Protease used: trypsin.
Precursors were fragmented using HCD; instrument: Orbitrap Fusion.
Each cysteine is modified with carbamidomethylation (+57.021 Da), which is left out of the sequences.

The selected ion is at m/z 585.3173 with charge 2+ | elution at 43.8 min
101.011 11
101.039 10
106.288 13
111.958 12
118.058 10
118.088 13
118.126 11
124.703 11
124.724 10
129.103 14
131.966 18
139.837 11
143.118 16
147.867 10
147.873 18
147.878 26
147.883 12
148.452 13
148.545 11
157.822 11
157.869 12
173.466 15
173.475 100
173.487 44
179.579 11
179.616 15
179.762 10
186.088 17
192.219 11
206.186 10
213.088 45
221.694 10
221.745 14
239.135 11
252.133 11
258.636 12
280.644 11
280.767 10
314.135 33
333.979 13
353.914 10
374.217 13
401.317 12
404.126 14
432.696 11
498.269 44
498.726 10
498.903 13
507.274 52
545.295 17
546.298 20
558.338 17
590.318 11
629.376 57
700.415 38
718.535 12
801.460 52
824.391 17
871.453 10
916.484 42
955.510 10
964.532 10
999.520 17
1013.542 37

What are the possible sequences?
GVPDTAAALAGAR
Estimated confidence: 99%

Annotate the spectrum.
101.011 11 ?
101.039 10 ?
106.288 13 ?
111.958 12 ?
118.058 10 ?
118.088 13 ?
118.126 11 ?
124.703 11 ?
124.724 10 ?
129.103 14 a2
131.966 18 ?
139.837 11 ?
143.118 16 ?
147.867 10 ?
147.873 18 ?
147.878 26 ?
147.883 12 ?
148.452 13 ?
148.545 11 ?
157.822 11 ?
157.869 12 ?
173.466 15 ?
173.475 100 ?
173.487 44 ?
179.579 11 ?
179.616 15 ?
179.762 10 ?
186.088 17 ?
192.219 11 ?
206.186 10 ?
213.088 45 ?
221.694 10 ?
221.745 14 ?
239.135 11 ?
252.133 11 ?
258.636 12 ?
280.644 11 ?
280.767 10 ?
314.135 33 internal PDT
333.979 13 ?
353.914 10 ?
374.217 13 y4
401.317 12 ?
404.126 14 ?
432.696 11 ?
498.269 44 y11-H2O++
498.726 10 ?
498.903 13 ?
507.274 52 y11++
545.295 17 ?
546.298 20 ?
558.338 17 y6
590.318 11 ?
629.376 57 y7
700.415 38 y8
718.535 12 ?
801.460 52 y9
824.391 17 ?
871.453 10 ?
916.484 42 y10
955.510 10 ?
964.532 10 ?
999.520 17 ?
1013.542 37 y11

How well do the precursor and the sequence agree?
The error is 0.0 ppm relative to the theoretical m/z of 585.3173.